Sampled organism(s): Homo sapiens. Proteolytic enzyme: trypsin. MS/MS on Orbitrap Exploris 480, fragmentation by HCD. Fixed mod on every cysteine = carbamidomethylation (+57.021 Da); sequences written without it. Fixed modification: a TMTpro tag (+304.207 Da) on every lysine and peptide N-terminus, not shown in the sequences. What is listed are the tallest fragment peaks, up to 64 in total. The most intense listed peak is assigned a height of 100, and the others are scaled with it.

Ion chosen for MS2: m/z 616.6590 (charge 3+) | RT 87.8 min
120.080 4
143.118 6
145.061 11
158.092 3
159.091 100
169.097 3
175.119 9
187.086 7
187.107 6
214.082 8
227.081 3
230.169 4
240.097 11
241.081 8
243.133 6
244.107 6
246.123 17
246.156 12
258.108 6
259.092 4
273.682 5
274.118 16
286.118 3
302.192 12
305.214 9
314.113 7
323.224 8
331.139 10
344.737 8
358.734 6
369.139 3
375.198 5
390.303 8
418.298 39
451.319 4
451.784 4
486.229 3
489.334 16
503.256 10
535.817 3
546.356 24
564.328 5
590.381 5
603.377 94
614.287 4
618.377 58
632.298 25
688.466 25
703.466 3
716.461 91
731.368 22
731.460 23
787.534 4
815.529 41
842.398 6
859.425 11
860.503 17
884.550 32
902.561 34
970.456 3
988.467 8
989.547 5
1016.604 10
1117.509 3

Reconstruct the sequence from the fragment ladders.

Precursor record: m/z 616.6590 | charge 3+ | neutral mass 1846.955 Da.

y ladder, read from the C-terminal end, beginning with water plus a proton (19.018):
y1 175.119: +156.101 = R
y2 246.156: +71.037 = A
y3 375.198: +129.042 = E
y4 503.256: +128.058 = Q
y5 632.298: +129.042 = E
y6 731.368: +99.070 = V
y7 859.425: +128.057 = Q
y8 988.467: +129.042 = E
y9 1117.509: +129.042 = E
From the final y ion to the full peptide (MH+): 730.45 = unidentified residues

b ions: N-terminus first, starting mass one proton (1.007):
b1 418.298: +417.291 = L/I with the terminal +304.21
b2 489.334: +71.036 = A
b3 618.377: +129.043 = maybe E
b4 731.460: +113.083 = L/I
b5 860.503: +129.043 = E
b6 989.547: +129.044 = E

Combined: LA<gap 129.043>LEEQVEQEAR. These steps give only the mass of each gap. Leu and Ile weigh the same, so both are written L.

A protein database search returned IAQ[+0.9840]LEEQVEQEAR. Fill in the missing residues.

129.043 = Q[+0.9840] (calculated 129.043)
The whole peptide comes to 1846.960 Da, against 1846.955 measured.

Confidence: secure
Labelled peaks: [(158.092, "y1-NH3"), (175.119, "y1"), (246.156, "y2"), (305.214, "intact tag"), (375.198, "y3"), (390.303, "a1"), (418.298, "b1"), (486.229, "y4-NH3"), (489.334, "b2"), (503.256, "y4"), (590.381, "a3"), (614.287, "y5-H2O"), (618.377, "b3"), (632.298, "y5"), (703.466, "a4"), (731.368, "y6"), (731.460, "b4"), (842.398, "y7-NH3"), (859.425, "y7"), (860.503, "b5"), (970.456, "y8-H2O"), (988.467, "y8"), (989.547, "b6"), (1117.509, "y9")]